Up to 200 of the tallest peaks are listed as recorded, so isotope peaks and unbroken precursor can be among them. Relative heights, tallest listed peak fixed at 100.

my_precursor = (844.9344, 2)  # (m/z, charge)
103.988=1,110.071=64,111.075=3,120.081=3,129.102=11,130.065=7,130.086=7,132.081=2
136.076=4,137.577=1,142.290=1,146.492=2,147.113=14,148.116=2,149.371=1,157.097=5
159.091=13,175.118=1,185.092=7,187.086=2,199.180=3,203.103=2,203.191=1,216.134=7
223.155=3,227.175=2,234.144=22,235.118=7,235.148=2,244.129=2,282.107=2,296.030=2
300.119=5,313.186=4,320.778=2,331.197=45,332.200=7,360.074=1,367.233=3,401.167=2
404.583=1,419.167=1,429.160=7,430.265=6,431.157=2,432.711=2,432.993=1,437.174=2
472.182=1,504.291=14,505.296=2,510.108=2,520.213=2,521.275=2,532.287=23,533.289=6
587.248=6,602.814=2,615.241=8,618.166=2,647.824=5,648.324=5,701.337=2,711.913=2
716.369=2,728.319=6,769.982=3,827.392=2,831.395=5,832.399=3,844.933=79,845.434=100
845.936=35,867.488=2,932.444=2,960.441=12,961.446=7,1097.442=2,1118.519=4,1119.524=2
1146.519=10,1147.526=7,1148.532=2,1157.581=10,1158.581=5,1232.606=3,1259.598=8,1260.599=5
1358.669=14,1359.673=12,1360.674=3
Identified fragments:
mz,ion
845.434,parent^2 isotope
844.933,parent^2
110.071,imm(H)
331.197,y3
845.936,parent^2 2nd isotope
532.287,b5
234.144,y2
147.113,y1
1358.669,b12
504.291,a5
159.091,imm(W)
1359.673,b12 isotope
960.441,b9
129.102,y1-H2O
1146.519,b10
1157.581,y10
1259.598,b11
615.241,int. PSDEW
185.092,int. PS
429.160,int. PSDE
1147.526,b10 isotope
332.200,y3 isotope
235.118,int. HP
216.134,y2-H2O
961.446,b9 isotope
130.086,y1-NH3
533.289,b5 isotope
728.319,int. PSDEWI
430.265,y4
157.097,int. PS-CO
1158.581,y10 isotope
1260.599,b11 isotope
831.395,b8
647.824,y11^2
300.119,int. PSD
648.324,y11^2 isotope
313.186,y3-H2O
1118.519,a10
111.075,imm(H) isotope
1360.674,b12 2nd isotope
199.180,int. LI-CO
832.399,b8 isotope
505.296,a5 isotope
932.444,a9
431.157,int. DEW
148.116,y1 isotope
1148.532,b10 2nd isotope
1119.524,a10 isotope
716.369,b7
437.174,int. HPSD
227.175,int. LI
282.107,int. PSD-H2O
235.148,y2 isotope
Rank 1: (-17.03)-QGLIHPSDEWIVPSK
Match confidence: 0.99
Explained intensity: 89%
Bonds covered: 10 of 14
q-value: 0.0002
Protein's organism: Brugia malayi
Observed mass: 1687.854 Da
Order not shown by the fragments: Q1-I4, P6-S7

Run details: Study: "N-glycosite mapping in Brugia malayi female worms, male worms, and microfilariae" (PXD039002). Organism(s): Brugia malayi. Sample conditions: material: whole worms; time: adult male; treatment: PNGase F deglycosylation in 18O water; extract: total tryptic peptides (no enrichment). Enzymatic digestion was performed using trypsin. Measured on Q Exactive.